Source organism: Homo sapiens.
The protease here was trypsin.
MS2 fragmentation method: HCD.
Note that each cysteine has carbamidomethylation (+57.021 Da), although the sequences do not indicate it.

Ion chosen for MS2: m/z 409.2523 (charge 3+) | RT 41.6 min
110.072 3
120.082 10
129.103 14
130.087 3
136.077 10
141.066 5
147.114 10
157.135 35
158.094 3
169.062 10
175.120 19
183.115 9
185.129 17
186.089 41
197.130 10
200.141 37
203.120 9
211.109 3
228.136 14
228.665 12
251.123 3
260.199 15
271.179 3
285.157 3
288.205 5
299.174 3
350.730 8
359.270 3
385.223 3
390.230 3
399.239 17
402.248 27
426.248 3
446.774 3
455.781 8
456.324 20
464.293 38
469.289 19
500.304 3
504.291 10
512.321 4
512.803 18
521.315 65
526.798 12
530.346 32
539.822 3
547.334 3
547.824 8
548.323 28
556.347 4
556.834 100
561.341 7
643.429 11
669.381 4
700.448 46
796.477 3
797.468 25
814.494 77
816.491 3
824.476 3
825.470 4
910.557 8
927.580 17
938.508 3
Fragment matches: y1+ +R = 175.120, y2+ +L = 288.205, y3+ +N = 402.248, y4+ +K = 530.346, y5+ +L = 643.429, y6+ +G = 700.448, y6++ = 350.730, y7+ +N = 814.494, y8+ +L = 927.580, y8++ = 464.293, y9++ +N = 521.315, y10++ +A = 556.834, b2+ +IA = 185.129, b3+ +N = 299.174, y1-NH3+ = 158.094, y3-NH3+ = 385.223, y7-NH3+ = 797.468, y7-NH3++ = 399.239, y8-NH3+ = 910.557, y8-NH3++ = 455.781, y9-NH3++ = 512.803, y10-NH3++ = 548.323, a2+ = 157.135, a3+ = 271.179, int(AN) = 186.089, int(NL-CO) = 200.141, int(NL) = 228.136, int(LNG) = 285.157
First choice: IANLNGLKNLR, probability 0.99
Mods: none; Calculated monoisotopic mass: 1224.7303 Da